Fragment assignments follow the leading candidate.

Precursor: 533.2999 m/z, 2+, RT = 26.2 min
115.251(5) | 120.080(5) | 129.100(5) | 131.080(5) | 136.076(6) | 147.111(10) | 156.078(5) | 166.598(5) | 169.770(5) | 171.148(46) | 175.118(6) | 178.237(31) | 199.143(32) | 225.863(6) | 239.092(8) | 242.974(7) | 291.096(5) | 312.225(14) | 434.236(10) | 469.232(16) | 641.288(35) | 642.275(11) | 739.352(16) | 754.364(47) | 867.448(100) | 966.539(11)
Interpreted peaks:
y1 147.111
y7 641.288
y8 754.364
y9 867.448
y9^2 434.236
b2 199.143
b3 312.225
y1-H2O 129.100
a2 171.148
Likeliest peptide: VVLIGDSGVGK plus a sodium ion in place of a proton (+21.982 Da), site not determined
Match confidence: 0.90
Source protein: Uncharacterized protein (I4F81_011293, A0ACC3CFD5); Location: 14-24

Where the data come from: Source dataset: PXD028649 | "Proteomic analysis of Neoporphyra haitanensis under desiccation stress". Derived from Pyropia haitanensis. The sample: material: thalli; treatment: desiccation to 5% relative water content. Proteolysis was carried out with trypsin. Spectra were acquired by HCD fragmentation; the instrument was Orbitrap Fusion Lumos.